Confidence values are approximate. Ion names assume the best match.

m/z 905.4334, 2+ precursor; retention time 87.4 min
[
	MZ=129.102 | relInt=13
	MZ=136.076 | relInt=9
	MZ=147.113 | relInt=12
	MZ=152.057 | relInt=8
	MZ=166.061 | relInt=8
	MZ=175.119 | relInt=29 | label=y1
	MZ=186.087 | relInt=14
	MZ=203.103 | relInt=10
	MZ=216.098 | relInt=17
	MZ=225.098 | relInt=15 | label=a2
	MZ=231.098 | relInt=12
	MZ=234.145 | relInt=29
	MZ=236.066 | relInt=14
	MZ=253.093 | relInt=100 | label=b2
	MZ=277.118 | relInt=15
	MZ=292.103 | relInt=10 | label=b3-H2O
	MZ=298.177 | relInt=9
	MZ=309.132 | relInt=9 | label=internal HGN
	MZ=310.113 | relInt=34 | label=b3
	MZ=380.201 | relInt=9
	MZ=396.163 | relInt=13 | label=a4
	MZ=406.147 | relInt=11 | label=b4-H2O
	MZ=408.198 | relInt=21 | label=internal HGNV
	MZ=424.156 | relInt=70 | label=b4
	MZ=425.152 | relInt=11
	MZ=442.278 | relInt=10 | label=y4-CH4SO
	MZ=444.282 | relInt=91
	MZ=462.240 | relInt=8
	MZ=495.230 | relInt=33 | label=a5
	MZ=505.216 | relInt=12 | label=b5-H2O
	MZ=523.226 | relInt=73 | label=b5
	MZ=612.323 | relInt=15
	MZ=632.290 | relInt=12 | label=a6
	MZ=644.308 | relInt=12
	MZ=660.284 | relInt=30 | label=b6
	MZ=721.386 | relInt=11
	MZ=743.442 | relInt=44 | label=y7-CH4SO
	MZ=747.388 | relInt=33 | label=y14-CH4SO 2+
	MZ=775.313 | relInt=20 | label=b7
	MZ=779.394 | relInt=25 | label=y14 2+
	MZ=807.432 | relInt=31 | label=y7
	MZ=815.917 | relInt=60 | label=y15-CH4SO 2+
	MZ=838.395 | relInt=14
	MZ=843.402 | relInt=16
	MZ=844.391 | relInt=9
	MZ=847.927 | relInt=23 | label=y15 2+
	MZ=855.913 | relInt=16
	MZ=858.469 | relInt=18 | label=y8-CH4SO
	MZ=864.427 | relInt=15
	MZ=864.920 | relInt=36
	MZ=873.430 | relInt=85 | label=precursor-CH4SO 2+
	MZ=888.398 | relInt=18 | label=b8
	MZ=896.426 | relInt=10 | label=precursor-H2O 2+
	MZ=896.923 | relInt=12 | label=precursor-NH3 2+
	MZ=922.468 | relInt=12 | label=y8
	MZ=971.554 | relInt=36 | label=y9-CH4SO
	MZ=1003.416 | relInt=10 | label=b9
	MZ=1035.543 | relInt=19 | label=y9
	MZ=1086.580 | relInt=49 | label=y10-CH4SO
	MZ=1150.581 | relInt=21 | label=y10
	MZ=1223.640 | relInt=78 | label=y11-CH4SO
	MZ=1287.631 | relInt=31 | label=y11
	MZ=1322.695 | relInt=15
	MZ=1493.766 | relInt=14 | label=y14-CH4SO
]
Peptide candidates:
- DHGNVHDLDSLTALM(ox)R, very strong, 99%
Chemical formula: C74H120N24O27S
Matched intensity: 71%
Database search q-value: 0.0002
Taxon: Caenorhabditis elegans

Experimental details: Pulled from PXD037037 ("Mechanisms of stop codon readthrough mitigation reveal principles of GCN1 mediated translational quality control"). The study covers Caenorhabditis elegans and Homo sapiens. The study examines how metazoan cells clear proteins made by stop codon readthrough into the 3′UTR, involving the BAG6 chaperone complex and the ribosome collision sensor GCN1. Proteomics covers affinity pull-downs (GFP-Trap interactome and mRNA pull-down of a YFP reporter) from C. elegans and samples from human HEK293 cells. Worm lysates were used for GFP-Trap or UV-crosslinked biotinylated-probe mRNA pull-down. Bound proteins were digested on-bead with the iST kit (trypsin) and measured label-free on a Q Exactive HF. For digestion, trypsin was used. Spectra were recorded on Q Exactive HF using HCD fragmentation.